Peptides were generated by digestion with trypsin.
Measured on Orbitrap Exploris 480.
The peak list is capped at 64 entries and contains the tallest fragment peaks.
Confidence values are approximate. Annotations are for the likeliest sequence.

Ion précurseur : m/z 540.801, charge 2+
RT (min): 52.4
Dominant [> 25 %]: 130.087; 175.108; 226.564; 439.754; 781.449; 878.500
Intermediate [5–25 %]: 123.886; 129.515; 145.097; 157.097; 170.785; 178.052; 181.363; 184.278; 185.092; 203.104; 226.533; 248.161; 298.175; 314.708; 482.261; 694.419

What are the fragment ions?
y1-NH3 (130.087); a2 (175.108); b2-H2O (185.092); b2 (203.104); y2 (248.161); internal-PSI (298.175); y8++ (439.754); y4 (482.261); y6 (694.419); y7 (781.449); y8 (878.500)

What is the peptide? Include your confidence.
1. TTPSIVSFTK: near certain

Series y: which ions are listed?
y2, y4, y6, y7 and y8.

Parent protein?
Chaperone protein DnaK (dnaK, A0A172T159, Fervidobacterium pennivorans), residues 39 to 48.

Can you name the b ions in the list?
b2.